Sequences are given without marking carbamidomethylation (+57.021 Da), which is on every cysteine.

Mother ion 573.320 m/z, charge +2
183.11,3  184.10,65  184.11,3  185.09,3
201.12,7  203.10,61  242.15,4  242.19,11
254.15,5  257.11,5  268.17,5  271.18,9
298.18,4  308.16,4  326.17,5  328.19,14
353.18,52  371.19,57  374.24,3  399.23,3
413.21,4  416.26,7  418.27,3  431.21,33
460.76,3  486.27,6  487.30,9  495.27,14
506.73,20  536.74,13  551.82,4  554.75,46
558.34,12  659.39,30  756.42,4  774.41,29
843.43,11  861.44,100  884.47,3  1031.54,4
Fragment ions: 242.15: int. AAV, 268.17: b(2)-NH3, 399.23: y(4)-NH3, 416.26: y(4), 487.30: y(5), 495.27: y(10)^2, 558.34: y(6), 659.39: y(7), 774.41: y(8), 843.43: y(9)-H2O, 861.44: y(9)
Rank 1: (carb)-LKSDTAAAAVR
Estimated confidence: 0.75
Next best: none

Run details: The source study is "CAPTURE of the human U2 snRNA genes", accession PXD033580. Species: Homo sapiens. Conditions of this sample: strain: HEK293 stably expressing dCas9BAP and BirA; material: crosslinked chromatin; treatment: no guide (dCas9 alone); extract: streptavidin pull-down of biotinylated dCas9 (CAPTURE). The sample was digested using trypsin. Acquisition details: instrument Q Exactive, fragmentation HCD.